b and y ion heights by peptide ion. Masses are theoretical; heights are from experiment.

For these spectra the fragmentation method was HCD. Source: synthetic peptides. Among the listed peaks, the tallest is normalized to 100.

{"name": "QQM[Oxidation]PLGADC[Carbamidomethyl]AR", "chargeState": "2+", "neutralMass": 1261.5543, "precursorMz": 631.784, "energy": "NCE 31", "mz": [175.119,246.156,257.124,404.160,406.187,430.208,503.726,521.214,592.251,649.272,762.356,859.409,1006.444], "rel_int": [7,1,15,6,14,17,8,8,8,51,10,100,18], "annotation": ["y1","y2","b2","b3","y3","y8²⁺","y9²⁺","y4","y5","y6","y7","y8","y9"]}

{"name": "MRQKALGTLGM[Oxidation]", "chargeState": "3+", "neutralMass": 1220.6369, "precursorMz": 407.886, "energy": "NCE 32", "mz": [166.053,223.075,272.655,288.149,308.173,364.715,393.226,416.207,443.750,494.228,528.803,544.302,615.340,728.424,785.445,886.493], "rel_int": [100,33,3,18,33,10,5,12,10,33,5,33,25,7,11,5], "annotation": ["y1","y2","b4²⁺","b2","b5²⁺","b6²⁺","b7²⁺","b3","b8²⁺","y5","b10²⁺","b4","b5","b6","b7","b8"]}

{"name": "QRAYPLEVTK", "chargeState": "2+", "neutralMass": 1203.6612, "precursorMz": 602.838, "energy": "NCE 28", "mz": [147.113,248.160,285.167,308.664,347.229,365.206,429.727,476.271,479.261,519.267,529.785,686.408,729.404,858.447,920.509,957.515,1058.563], "rel_int": [25,62,4,6,23,4,30,6,9,20,14,12,19,100,4,61,31], "annotation": ["y1","y2","b2","b5²⁺","y3","b6²⁺","b7²⁺","y4","b8²⁺","b4","b9²⁺","y6","b6","b7","y8","b8","b9"]}

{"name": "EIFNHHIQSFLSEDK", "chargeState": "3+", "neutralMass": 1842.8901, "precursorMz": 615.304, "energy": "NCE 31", "mz": [147.113,243.134,262.140,389.685,391.182,478.214,510.257,553.773,591.298,602.304,627.307,641.304,670.833,727.365,727.855,738.367,778.363,801.389,825.399,849.400,857.931,891.447,953.457,1066.542,1203.600], "rel_int": [34,21,55,3,7,40,7,7,22,19,9,1,45,3,25,18,22,100,51,3,7,7,33,21,16], "annotation": ["y1","b2","y2","b6²⁺","y3","y4","b8²⁺","b9²⁺","y5","y10²⁺","b10²⁺","b5","y11²⁺","b12²⁺","y12²⁺","y6","b6","y13²⁺","y7","b14²⁺","y14²⁺","b7","y8","y9","y10"]}